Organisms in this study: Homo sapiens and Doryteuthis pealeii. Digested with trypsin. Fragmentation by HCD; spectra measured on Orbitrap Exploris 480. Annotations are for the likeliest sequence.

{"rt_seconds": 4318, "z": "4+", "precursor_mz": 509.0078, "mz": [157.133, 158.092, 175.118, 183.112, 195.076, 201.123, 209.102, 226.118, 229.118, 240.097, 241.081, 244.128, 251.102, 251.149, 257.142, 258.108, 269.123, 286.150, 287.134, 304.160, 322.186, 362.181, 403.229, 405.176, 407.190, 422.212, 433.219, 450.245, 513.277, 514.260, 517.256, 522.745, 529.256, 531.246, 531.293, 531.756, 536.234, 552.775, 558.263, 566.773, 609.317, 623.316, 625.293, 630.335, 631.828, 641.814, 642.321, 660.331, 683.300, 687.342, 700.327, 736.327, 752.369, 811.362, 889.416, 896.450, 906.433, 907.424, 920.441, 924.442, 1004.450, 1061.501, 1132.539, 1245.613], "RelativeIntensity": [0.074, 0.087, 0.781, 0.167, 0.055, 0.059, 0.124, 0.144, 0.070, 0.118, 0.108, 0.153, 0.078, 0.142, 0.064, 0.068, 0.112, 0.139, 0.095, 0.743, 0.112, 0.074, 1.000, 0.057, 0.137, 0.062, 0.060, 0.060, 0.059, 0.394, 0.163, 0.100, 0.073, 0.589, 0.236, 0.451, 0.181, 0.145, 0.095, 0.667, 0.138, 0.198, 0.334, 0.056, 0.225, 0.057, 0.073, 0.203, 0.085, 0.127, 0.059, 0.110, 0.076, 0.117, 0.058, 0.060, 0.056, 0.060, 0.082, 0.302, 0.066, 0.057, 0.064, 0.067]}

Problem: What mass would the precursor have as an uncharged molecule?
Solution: A neutral mass of 2032.002 Da follows from (m/z − 1.00728) × 4.

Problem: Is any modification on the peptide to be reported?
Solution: None to report.

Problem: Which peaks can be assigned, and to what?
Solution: {"y1 +R": 175.118, "y2 +E": 304.160, "y3 +V": 403.229, "y5 +EQ": 660.331, "b2 +KD": 244.128, "b3 +Y": 407.190, "b4 +E": 536.234, "b5 +F": 683.300, "b6 +Q": 811.362, "b7 +I": 924.442, "b8 +H": 1061.501, "b9 +A": 1132.539, "b9++": 566.773, "b10 +L": 1245.613, "b10++": 623.316, "b11++ +Q": 687.342, "y1-NH3": 158.092, "y2-H2O": 286.150, "y2-NH3": 287.134, "y4-H2O": 513.277, "y4-NH3": 514.260, "y4-H2O++": 257.142, "y5-H2O": 642.321, "b2-H2O": 226.118, "b7-H2O": 906.433, "b7-NH3": 907.424, "b8-NH3++": 522.745, "b9-NH3++": 558.263, "a7": 896.450, "VE-CO internal": 201.123, "HA internal": 209.102, "VE internal": 229.118, "QE-H2O internal": 240.097, "IH internal": 251.149, "QE internal": 258.108, "IHA internal": 322.186, "EFQ internal": 405.176, "QIHA internal": 450.245}

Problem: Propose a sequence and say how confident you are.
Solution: KDYEFQIHALQEQVER [99%]

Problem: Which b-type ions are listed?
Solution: b2, b3, b4, b5, b6, b7, b8, b9, b10 and b11.

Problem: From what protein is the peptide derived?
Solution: Kinesin-like protein unc-104 (B6RJZ4, Doryteuthis pealeii), residues 655 to 670.

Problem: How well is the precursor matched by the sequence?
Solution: Using the theoretical m/z of 509.0076, one obtains an error of +0.3 ppm.